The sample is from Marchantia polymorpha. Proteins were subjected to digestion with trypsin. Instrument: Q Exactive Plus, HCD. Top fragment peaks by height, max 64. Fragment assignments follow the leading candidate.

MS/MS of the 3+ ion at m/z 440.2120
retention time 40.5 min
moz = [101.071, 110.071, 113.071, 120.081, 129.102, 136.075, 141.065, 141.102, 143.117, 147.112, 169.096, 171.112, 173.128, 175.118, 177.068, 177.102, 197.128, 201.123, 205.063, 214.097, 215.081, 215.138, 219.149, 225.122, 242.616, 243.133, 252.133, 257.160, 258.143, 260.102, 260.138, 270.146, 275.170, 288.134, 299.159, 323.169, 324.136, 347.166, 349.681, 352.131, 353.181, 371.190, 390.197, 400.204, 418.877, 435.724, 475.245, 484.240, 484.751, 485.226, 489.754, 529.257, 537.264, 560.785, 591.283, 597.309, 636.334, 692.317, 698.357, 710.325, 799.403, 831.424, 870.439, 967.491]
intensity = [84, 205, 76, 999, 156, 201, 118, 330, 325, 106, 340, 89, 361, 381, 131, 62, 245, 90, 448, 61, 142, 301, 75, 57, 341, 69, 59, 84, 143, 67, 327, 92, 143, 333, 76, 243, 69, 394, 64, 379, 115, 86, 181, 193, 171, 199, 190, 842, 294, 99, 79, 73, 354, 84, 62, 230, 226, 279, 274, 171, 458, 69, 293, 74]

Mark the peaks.
175.118 → y1
347.166 → y3
242.616 → y4(2+)
597.309 → y5
299.159 → y5(2+)
698.357 → y6
349.681 → y6(2+)
799.403 → y7
400.204 → y7(2+)
870.439 → y8
435.724 → y8(2+)
967.491 → y9
323.169 → y9(3+)
205.063 → b2
352.131 → b3
475.245 → y9-H2O(2+)
141.065 → b2-CH4SO
288.134 → b3-CH4SO
177.068 → a2
324.136 → a3
418.877 → precursor-CH4SO(3+)
141.102 → int PA-CO
169.096 → int PA
197.128 → int TI-H2O
215.138 → int TI
252.133 → int PAT-H2O
270.146 → int PAT
371.190 → int PATT
110.071 → imm H
120.081 → imm F

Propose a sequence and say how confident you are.
#1 M[Oxidation]GFPATTIHGDR | high